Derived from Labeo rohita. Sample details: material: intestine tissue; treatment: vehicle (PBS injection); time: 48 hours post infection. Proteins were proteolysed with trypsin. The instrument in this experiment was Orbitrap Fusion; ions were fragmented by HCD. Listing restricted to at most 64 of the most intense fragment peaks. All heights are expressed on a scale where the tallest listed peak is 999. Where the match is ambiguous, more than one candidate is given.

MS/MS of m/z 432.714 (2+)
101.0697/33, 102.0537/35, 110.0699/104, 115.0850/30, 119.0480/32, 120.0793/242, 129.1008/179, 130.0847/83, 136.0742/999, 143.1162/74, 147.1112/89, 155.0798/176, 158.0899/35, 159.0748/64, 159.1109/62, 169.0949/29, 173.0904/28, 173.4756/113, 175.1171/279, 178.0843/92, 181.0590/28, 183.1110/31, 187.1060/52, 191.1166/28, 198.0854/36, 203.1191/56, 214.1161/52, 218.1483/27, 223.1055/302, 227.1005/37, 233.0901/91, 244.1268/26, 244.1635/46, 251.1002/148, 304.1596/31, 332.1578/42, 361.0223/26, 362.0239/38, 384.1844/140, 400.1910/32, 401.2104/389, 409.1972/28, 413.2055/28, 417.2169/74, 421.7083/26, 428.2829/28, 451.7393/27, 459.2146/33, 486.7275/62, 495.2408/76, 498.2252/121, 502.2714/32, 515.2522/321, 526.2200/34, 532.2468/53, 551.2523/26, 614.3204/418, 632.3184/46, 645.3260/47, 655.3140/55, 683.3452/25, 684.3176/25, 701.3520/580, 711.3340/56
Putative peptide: YSVNPER
Estimated probability: 99%
Not ruled out: n/a
Elemental formula: C37H57N11O13 | Bond coverage: 6 of 6 | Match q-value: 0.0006 | Source protein: Neutral cholesterol ester hydrolase 1 (ROHU_000611, A0A498P431) | Protein's organism: Labeo rohita | Neutral mass: 863.413 Da
Annotated peaks: 136.07 -> imm. Y | 701.35 -> y6 | 614.32 -> y5 | 401.21 -> y3 | 515.25 -> y4 | 223.11 -> a2 | 175.12 -> y1 | 251.10 -> b2 | 384.18 -> y3-17 | 498.23 -> y4-17 | 233.09 -> b2-18 | 159.11 -> internal SV-28 | 187.11 -> internal SV | 214.12 -> internal VN | 332.16 -> b3-18 | 227.10 -> internal PE | 102.05 -> imm. E | 158.09 -> y1-17 | 304.16 -> y2 | 169.09 -> internal SV-18 | 684.32 -> y6-17 | 683.35 -> y6-18